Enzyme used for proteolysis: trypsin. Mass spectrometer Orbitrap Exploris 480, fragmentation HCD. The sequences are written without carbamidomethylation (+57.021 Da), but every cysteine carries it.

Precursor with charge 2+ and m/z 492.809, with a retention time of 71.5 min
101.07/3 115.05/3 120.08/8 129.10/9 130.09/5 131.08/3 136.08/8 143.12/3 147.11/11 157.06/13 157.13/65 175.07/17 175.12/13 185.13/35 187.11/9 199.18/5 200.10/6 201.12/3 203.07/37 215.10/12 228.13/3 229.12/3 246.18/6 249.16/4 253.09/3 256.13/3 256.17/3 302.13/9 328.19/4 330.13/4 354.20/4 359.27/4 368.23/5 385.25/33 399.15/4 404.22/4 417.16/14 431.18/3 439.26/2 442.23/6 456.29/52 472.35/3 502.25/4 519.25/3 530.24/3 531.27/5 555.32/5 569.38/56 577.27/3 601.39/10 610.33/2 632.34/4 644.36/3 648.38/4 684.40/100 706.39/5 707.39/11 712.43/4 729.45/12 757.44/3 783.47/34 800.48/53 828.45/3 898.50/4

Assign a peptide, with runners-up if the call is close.
ALAQELIVK, confident, 99%

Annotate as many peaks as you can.
ion	m/z
immonium Q	101.07
y_1-H2O	129.10
y_1-NH3	130.09
y_1	147.11
a_2	157.13
b_2	185.13
y_2	246.18
b_3	256.17
y_3	359.27
LAQE internal	442.23
y_4	472.35
y_5	601.39
y_6-NH3	712.43
y_6	729.45
y_7	800.48
Likely co-fragmented peptide: SDVDLAPLR, charge 2, m/z 493.27; its peaks: y_1 175.12, b_2 203.07, b_3 302.13, y_3 385.25, b_4 417.16, y_4 456.29, b_5 530.24, y_5 569.38, y_6 684.40, y_7 783.47, y_8 898.50